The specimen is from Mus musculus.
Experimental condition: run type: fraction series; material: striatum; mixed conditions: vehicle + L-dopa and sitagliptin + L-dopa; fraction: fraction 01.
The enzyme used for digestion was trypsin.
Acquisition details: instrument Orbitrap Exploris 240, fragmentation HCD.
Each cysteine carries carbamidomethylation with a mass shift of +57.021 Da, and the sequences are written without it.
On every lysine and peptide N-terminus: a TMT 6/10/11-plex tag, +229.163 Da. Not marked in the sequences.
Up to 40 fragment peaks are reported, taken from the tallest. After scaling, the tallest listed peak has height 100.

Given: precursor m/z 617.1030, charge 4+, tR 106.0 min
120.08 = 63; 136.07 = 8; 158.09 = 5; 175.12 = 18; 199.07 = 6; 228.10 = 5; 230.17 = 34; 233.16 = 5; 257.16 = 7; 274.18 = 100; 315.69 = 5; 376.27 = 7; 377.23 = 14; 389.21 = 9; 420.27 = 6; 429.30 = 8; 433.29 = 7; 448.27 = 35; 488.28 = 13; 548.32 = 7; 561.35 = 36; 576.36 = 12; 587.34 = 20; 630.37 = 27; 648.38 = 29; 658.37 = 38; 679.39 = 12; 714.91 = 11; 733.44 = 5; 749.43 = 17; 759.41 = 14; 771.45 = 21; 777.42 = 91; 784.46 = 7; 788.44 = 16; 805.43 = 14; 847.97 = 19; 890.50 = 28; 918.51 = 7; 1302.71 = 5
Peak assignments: y(1) +R = 175.12; y(2) +V = 274.18; y(3) +D = 389.21; y(4) +V = 488.28; y(5) +V = 587.34; y(6) +A = 658.37; y(7) +L = 771.45; y(10)^2 +KND = 679.39; y(11)^2 +A = 714.91; y(12)^2 +F = 788.44; b(1) +F = 377.23; b(2) +A = 448.27; b(3) +I = 561.35; b(4) +S = 648.38; b(5) +E = 777.42; b(6) +L = 890.50; b(9)^2 +FAK = 733.44; b(11)^2 +ND = 847.97; y(1)-17 = 158.09; y(2)-17 = 257.16; b(4)-18 = 630.37; b(5)-18 = 759.41; a(2) = 420.27; a(5) = 749.43; internal AK = 429.30; internal FAK = 576.36; imm(F) = 120.08; tag ion = 230.17
Best candidate: FAISELFAKNDLAVVDVR
Confidence: confident, 99%
Runners-up: none in contention
PTMs: only the fixed ones
Monoisotopic mass: 2464.4095 Da
Precursor error: -10.8 ppm
Backbone bonds with an ion: 16 of 17
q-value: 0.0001
Species: Mus musculus